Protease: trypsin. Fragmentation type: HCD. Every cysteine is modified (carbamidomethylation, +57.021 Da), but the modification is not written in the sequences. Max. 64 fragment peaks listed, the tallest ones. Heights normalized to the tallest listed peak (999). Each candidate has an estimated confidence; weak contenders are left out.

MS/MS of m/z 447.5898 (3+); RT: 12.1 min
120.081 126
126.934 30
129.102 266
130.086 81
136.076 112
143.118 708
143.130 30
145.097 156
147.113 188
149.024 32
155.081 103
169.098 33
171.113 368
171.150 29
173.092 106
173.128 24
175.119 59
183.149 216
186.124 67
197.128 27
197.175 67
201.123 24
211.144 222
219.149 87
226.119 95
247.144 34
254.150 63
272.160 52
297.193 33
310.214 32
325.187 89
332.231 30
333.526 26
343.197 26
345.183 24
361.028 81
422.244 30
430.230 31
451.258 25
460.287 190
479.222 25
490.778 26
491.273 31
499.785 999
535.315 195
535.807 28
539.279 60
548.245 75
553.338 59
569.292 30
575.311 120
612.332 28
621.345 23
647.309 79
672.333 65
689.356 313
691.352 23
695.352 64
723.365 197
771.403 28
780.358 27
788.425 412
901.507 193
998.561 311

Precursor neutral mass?
1339.748 Da, i.e. (m/z − 1.00728) × 3.

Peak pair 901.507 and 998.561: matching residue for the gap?
The residue matching the gap of 97.054 is proline (P), residue mass 97.053.

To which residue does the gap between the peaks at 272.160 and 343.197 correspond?
Here the gap is 71.037, a match for alanine (A) with its residue mass of 71.037.

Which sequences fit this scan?
VATAPLVNDGAGKK, very strong

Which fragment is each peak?
129.10: y1-H2O, 130.09: y1-NH3, 143.12: a2, 145.10: int. AT-CO, 147.11: y1, 155.08: int. AT-H2O, 169.10: int. AP, 171.11: b2, 173.09: int. AT, 183.15: int. PL-CO, 186.12: int. GK, 211.14: int. PL, 254.15: b3-H2O, 272.16: b3, 310.21: int. PLV, 325.19: b4-H2O, 332.23: y3, 343.20: b4, 345.18: y7++, 451.26: y9++, 460.29: y5, 490.78: y10-H2O++, 491.27: y10-NH3++, 499.79: y10++, 539.28: int. PLVND, 553.34: b6, 575.31: y6, 621.35: y13++, 672.33: y7-NH3, 689.36: y7, 771.40: y8-NH3, 788.43: y8, 901.51: y9, 998.56: y10

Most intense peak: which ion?
The peak at m/z 499.785 belongs to y10++, i.e. the last 10 residues (PLVNDGAGKK), charge 2+.